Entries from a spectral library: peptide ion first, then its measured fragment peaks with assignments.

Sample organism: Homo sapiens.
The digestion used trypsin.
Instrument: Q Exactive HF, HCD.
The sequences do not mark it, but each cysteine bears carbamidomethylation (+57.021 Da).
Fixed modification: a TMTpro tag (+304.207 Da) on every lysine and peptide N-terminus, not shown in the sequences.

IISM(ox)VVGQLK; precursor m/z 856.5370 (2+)
110.072 9
230.171 30
232.178 9
233.181 17
305.215 45 intact tag
388.288 8
390.304 44 a1
418.299 100 b1
451.321 70 y1
491.294 9
508.342 16
531.383 46 b2
564.405 32 y2
618.416 25 b3
692.466 11 y3
701.453 19 b4-CH4SO
746.512 11
749.486 57 y4
765.451 15 b4
800.522 25 b5-CH4SO
824.539 93 parent-CH4SO++
848.555 30 y5
864.521 14 b5
899.591 23 b6-CH4SO
947.623 10 y6
963.591 12 b6
1030.662 9 y7-CH4SO
1084.672 14 b8-CH4SO
1117.693 22 y8-CH4SO
1197.756 8 b9-CH4SO
1230.778 19 y9-CH4SO
1486.931 10
1487.934 22
1490.942 14
1491.946 22
1492.949 26
1550.937 9
1551.938 16
1555.950 9
1556.954 13
How sure: high

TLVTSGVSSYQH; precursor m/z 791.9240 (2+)
101.071 6 Imm-Q
110.072 52 Imm-H
136.076 25 Imm-Y
156.077 100 y1
221.104 5
223.108 4
230.171 4
233.181 3
248.114 9
249.099 18
266.125 13 y2-H2O
267.109 28 y2-NH3
284.136 6 y2
292.130 4 internal-YQ
305.214 4 intact tag
360.235 5
385.741 5
406.263 18 b1
423.257 15
447.200 5 y3
501.336 4 b2-H2O
519.347 24 b2
534.232 4 y4
590.421 5 a3
618.416 39 b3
621.264 6 y5
719.463 18 b4
788.485 4 b5-H2O
806.496 10 b5
845.508 8 b6-H2O
863.517 36 b6
934.591 6 a7
962.586 16 b7
1031.607 4 b8-H2O
1049.619 9 b8
1118.640 13 b9-H2O
1136.651 5 b9
1281.703 3 b10-H2O
1427.762 4 b11
1428.739 5
How sure: high